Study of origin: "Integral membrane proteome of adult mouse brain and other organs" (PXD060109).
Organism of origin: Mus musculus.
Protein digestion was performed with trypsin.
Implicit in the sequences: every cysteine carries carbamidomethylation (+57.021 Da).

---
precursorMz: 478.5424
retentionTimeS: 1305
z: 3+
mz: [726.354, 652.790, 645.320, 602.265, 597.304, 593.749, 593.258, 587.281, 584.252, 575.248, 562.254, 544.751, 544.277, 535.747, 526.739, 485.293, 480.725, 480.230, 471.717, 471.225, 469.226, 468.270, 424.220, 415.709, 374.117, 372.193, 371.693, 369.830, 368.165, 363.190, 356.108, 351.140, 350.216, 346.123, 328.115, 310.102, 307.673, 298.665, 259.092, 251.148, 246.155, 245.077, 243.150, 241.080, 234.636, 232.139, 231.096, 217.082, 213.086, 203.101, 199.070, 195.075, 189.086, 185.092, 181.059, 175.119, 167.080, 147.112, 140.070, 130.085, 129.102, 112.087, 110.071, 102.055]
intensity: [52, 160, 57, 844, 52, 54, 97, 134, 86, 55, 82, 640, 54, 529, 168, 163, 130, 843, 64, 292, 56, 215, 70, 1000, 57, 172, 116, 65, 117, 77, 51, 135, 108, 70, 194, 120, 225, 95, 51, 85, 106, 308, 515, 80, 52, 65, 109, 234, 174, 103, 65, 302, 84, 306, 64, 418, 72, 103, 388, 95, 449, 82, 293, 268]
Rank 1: ETDEESEEPGRR
Confidence: 0.99
Modifications: none
Chemical formula: C55H88N18O27
Precursor mass error: -0.9 ppm
Intensity explained: 69%
Bond coverage: 9 of 11
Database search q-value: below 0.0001
Protein: Beta-secretase 1 (Bace1, P56818)
Location: 46-57
Taxon: Mus musculus
Observed mass: 1432.605 Da
Order not fixed by the main ion series: P9-R11
Assigned peaks: 102.055 = a1, 112.087 = immonium R-NH3, 175.119 = y1, 189.086 = int TD-CO, 199.070 = int TD-H2O, 203.101 = a2, 213.086 = b2-H2O, 217.082 = int TD, 231.096 = b2, 234.636 = y4-NH3²⁺, 241.080 = int EE-H2O, 243.150 = y4²⁺, 245.077 = int DE, 259.092 = int EE, 298.665 = y5-H2O²⁺, 307.673 = y5²⁺, 328.115 = b3-H2O, 346.123 = b3, 356.108 = int DEE-H2O, 363.190 = y6-H2O²⁺, 372.193 = y6²⁺, 374.117 = int DEE, 415.709 = y7²⁺, 468.270 = y4-NH3, 471.225 = y8-H2O²⁺, 471.717 = y8-NH3²⁺, 480.230 = y8²⁺, 485.293 = y4, 535.747 = y9-H2O²⁺, 544.751 = y9²⁺, 593.258 = y10-H2O²⁺, 593.749 = y10-NH3²⁺, 597.304 = y5-NH3, 602.265 = y10²⁺, 652.790 = y11²⁺, 726.354 = y6-NH3